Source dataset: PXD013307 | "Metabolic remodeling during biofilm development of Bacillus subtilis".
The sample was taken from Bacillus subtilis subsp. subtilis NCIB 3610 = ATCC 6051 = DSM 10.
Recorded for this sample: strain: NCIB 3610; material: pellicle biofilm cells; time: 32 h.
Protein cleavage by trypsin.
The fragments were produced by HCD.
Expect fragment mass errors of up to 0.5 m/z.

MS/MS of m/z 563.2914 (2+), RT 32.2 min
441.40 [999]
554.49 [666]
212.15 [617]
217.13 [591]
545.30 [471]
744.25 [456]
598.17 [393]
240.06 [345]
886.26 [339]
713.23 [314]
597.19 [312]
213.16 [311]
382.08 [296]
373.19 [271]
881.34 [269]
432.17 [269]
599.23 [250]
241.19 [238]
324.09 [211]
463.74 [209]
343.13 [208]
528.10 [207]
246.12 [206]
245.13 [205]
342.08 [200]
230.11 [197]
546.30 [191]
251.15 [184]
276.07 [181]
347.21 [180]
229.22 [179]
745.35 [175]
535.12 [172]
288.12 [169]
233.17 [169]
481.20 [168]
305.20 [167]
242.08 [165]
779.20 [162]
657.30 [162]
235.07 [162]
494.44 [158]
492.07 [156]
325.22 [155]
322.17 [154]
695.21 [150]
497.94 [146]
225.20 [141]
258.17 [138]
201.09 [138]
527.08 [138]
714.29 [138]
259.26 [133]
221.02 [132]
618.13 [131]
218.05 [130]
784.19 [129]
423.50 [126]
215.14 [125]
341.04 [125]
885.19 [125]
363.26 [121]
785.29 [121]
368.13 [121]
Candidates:
1. MLHSYFTVK [confident]
Modified residues: none
Chemical formula: C53H80N12O13S
Theoretical neutral mass: 1124.5689 Da
Mass error: -0.5 ppm
Matched intensity: 30%
Bonds covered: 5 of 8
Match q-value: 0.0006
Protein match: IMPACT family member YvyE (yvyE, P32437)
Location: 1-9
Organism: Bacillus subtilis
Order not fixed by the main ion series: M1-L2, Y5-F6, V8-K9
Peak assignments: 217.13 (a2) | 245.13 (b2) | 246.12 (y2) | 347.21 (y3) | 382.08 (b3) | 441.40 (y7^2) | 554.49 (precursor-H2O^2) | 657.30 (y5) | 744.25 (y6) | 745.35 (y6+i) | 779.20 (b6) | 881.34 (y7)